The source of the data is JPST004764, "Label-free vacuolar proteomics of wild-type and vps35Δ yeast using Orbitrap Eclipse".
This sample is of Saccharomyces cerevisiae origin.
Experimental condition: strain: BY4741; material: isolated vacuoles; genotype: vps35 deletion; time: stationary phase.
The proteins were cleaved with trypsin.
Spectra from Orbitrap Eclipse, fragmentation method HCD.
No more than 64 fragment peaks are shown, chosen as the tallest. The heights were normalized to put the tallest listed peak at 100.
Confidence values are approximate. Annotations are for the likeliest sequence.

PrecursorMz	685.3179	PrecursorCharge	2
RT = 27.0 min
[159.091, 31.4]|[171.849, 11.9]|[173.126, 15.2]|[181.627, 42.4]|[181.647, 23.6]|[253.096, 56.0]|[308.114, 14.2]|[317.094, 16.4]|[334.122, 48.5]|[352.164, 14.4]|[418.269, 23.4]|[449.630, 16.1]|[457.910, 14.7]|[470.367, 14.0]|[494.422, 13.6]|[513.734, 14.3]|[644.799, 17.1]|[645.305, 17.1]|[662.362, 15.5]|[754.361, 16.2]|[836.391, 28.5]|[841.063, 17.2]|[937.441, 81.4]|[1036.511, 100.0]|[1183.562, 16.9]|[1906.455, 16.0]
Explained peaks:
159.091	imm(W)
334.122	b2+
418.269	y4+
645.305	y6-NH3+
836.391	y8+
937.441	y9+
1036.511	y10+
1183.562	y11+
Best match: WM[+15.9949]VTSSEDGTIK
Conf.: 90%
Close rivals: none
Chemical formula: C58H92N14O22S; Monoisotopic mass: 1368.6231 Da; Precursor error: -1.4 ppm; Matched intensity: 50%; Bonds covered: 5 of 11; Protein match: Target of rapamycin complex subunit LST8 (LST8, P41318); Protein's organism: Saccharomyces cerevisiae; Residues the ladder does not order: S5-D8, G9-K12